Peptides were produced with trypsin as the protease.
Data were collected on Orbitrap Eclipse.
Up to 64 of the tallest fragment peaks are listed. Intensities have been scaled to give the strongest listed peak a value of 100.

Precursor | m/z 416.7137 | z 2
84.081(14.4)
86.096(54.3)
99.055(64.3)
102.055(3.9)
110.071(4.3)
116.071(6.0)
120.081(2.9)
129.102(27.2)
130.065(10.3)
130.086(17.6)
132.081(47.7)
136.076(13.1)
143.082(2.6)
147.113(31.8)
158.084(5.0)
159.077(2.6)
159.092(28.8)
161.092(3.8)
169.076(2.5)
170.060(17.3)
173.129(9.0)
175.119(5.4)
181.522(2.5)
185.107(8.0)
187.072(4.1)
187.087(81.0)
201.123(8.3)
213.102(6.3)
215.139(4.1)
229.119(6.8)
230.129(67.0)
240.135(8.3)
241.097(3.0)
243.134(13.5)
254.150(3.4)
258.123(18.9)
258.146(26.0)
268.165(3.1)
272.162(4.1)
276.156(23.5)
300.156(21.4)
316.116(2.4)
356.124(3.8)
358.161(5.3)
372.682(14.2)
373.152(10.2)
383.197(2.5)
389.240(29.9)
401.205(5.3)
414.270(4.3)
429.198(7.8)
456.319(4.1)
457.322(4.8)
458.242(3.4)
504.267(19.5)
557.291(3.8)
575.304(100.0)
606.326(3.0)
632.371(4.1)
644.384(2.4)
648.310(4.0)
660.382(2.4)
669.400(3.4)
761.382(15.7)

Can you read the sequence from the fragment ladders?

The precursor ion at m/z 416.7137 carries charge 2+, so its neutral mass is 831.413 Da.

y series, C-terminal end first, starting from the mass of water plus a proton (19.018):
y1 147.113: +128.095 = K
y2 276.156: +129.043 = E
y3 389.240: +113.084 = L/I
y4 504.267: +115.027 = D
y5 575.304: +71.037 = A
y6 761.382: +186.078 = W
Remainder from the last y ion to MH+: 71.04 = A

AWADLEK, calculated mass 831.413 Da, is the peptide that was matched. The steps do not tell L from I, so the letters chosen there are not shown by the ladders.

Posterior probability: 99%
Peak labels: 575.30 = y(5) | 230.13 = a(2) | 86.10 = imm L/I | 147.11 = y(1) | 389.24 = y(3) | 159.09 = imm W | 129.10 = y(1)-18 | 258.15 = y(2)-18 | 276.16 = y(2) | 300.16 = internal ADL | 504.27 = y(4) | 258.12 = b(2) | 130.09 = y(1)-17 | 761.38 = y(6) | 84.08 = imm K-17 | 372.68 = y(6)-17(2+) | 243.13 = internal LE | 373.15 = internal WAD | 201.12 = internal DL-28 | 429.20 = internal ADLE | 229.12 = internal DL | 358.16 = internal DLE | 215.14 = internal LE-28 | 187.07 = internal AD | 102.06 = imm E | 557.29 = y(5)-18 | 159.08 = internal AD-28